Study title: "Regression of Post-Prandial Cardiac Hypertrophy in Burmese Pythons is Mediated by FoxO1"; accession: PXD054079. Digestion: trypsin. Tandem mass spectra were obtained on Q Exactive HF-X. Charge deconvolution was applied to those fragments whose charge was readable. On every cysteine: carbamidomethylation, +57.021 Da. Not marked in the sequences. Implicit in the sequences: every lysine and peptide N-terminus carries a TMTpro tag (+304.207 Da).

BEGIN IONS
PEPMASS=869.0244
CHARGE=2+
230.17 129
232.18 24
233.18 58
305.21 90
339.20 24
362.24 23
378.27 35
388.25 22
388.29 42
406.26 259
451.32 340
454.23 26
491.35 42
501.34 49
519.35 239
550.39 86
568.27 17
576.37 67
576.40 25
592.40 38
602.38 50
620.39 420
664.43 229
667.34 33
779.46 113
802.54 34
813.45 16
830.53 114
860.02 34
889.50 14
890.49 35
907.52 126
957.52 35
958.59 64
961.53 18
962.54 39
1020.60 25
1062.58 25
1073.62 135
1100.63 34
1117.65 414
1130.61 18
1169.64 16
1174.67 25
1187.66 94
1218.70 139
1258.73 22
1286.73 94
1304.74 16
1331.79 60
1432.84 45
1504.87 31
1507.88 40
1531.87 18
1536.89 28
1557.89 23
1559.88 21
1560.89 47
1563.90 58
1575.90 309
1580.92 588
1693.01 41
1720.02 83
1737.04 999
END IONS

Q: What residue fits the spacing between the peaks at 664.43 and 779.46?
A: The peaks are 115.03 apart, matching aspartate (D) with residue mass 115.03.

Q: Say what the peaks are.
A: [(451.32, "y(1)"), (550.39, "y(2)"), (664.43, "y(3)"), (779.46, "y(4)"), (907.52, "y(5)"), (1020.60, "y(6)"), (1117.65, "y(7)"), (1218.70, "y(8)"), (1331.79, "y(9)"), (406.26, "b(1)"), (519.35, "b(2)"), (620.39, "b(3)"), (830.53, "b(5)"), (958.59, "b(6)"), (1073.62, "b(7)"), (1187.66, "b(8)"), (1286.73, "b(9)"), (889.50, "y(5)-H2O"), (890.49, "y(5)-NH3"), (1100.63, "y(7)-NH3"), (501.34, "b(2)-H2O"), (602.38, "b(3)-H2O"), (1169.64, "b(8)-H2O"), (378.27, "a(1)"), (491.35, "a(2)"), (592.40, "a(3)"), (802.54, "a(5)"), (1258.73, "a(9)"), (860.02, "parent-H2O²⁺"), (1737.04, "parent"), (339.20, "PIQ internal"), (454.23, "PIQD internal"), (568.27, "PIQDN internal"), (667.34, "PIQDNV internal"), (305.21, "intact tag")]

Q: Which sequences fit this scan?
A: TITPIQDNVK
Probability: 0.99

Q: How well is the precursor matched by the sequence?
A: Calculated m/z 869.0237 implies an error of +0.8 ppm.

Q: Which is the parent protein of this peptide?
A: Aquaporin-1 (AQP1, A0A9F2WH38), residues 44 to 53.

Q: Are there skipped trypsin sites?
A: No missed sites.

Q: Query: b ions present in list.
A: b1, b2, b3, b5, b6, b7, b8 and b9.